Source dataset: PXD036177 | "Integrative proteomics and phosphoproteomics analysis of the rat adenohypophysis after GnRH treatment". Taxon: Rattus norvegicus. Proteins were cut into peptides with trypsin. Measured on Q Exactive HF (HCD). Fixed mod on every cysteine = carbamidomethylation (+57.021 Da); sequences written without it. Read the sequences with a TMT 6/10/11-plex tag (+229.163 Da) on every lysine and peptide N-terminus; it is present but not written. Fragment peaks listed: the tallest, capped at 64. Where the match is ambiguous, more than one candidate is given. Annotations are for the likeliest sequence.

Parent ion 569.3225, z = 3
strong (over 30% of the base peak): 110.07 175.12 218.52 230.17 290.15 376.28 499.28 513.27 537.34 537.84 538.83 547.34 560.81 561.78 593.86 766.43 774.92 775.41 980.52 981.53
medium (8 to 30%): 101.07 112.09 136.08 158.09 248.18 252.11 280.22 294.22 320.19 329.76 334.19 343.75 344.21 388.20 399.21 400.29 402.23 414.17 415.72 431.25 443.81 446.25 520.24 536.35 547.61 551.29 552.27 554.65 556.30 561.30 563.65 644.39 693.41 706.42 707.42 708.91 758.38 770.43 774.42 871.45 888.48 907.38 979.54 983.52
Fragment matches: y1 (175.12) | y2 (290.15) | y4 (520.24) | y8 (907.38) | b1^2+ (294.22) | b2^2+ (343.75) | b3^2+ (400.29) | b4^2+ (443.81) | b6^2+ (536.35) | b7^2+ (593.86) | b8^2+ (644.39) | b9^2+ (708.91) | b10^2+ (766.43) | y1-NH3 (158.09) | y4-NH3^2+ (252.11) | prec-NH3^3+ (563.65) | Q immonium (101.07) | R-NH3 immonium (112.09) | tag ion (230.17)
Peptide matches:
* KVLSGQDTEDR (confidence 0.99)
Molecular formula: C66[13C]8H126N18[15N]2O25
Calculated monoisotopic mass: 1704.9412 Da
Error: +2.6 ppm
Share of listed intensity explained: 32%
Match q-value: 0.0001
Precursor neutral mass: 1704.946 Da